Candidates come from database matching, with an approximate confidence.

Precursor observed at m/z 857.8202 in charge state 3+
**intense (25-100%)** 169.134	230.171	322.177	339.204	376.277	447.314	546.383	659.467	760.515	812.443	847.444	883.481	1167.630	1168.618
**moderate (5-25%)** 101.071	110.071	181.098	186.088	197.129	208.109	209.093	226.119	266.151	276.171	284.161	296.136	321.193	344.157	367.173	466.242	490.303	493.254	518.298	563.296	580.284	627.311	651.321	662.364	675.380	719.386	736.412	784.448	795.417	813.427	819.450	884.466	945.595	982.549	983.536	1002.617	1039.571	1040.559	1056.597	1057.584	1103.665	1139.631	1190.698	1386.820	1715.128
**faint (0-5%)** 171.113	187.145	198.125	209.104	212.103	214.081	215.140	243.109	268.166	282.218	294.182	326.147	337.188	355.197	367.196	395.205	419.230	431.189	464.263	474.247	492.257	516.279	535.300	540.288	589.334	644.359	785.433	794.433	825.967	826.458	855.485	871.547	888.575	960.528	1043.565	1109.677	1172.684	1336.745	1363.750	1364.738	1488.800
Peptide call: QPIPVASHAVGQPVSTGGQTLVAK[+229.1629] - 0.99
PTMs: a TMT 6/10/11-plex tag on K24; Monoisotopic mass: 2570.4383 Da; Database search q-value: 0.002; Species: Homo sapiens; Order not fixed by the main ion series: Q1-P2, P4-G11, P13-V14
Fragment annotation:
376.277 y1
447.314 y2
546.383 y3
659.467 y4
760.515 y5
888.575 y6
945.595 y7
1002.617 y8
1103.665 y9
1190.698 y10
1386.820 y12
226.119 b2
339.204 b3
1057.584 b11
871.547 y6-NH3
1172.684 y10-H2O
208.109 b2-H2O
209.093 b2-NH3
321.193 b3-H2O
322.177 b3-NH3
419.230 b4-NH3
518.298 b5-NH3
589.334 b6-NH3
675.380 b7-H2O
812.443 b8-H2O
813.427 b8-NH3
883.481 b9-H2O
884.466 b9-NH3
982.549 b10-H2O
1039.571 b11-H2O
1040.559 b11-NH3
1167.630 b12-H2O
1168.618 b12-NH3
1363.750 b14-H2O
1364.738 b14-NH3
101.071 a1
198.125 a2
169.134 int. PV-CO
171.113 int. VA
186.088 int. GQ
187.145 int. TL-CO
197.129 int. PV
209.104 int. HA
215.140 int. TL
243.109 int. GGQ
266.151 int. PVS-H2O
268.166 int. PVA
284.161 int. PVS
296.136 int. ASH
344.157 int. TGGQ
355.197 int. PVAS
367.173 int. ASHA
395.205 int. VASH
492.257 int. PVASH
563.296 int. PVASHA
110.071 immonium H
230.171 intact tag

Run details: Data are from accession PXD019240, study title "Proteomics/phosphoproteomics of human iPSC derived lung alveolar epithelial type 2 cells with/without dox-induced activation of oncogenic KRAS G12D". Sample species: Homo sapiens. Recorded for this sample: strain: iPSC line with NKX2-1 GFP and SFTPC tdTomato reporters; material: iPSC-derived alveolar epithelial type 2 cells; genotype: doxycycline-inducible KRAS G12D in AAVS1; extract: whole proteome; tmt mix: doxycycline vs vehicle. The sample was digested using trypsin. MS/MS acquired on Q Exactive HF-X. Fragments with a clear isotope pattern were recalculated as singly charged ions.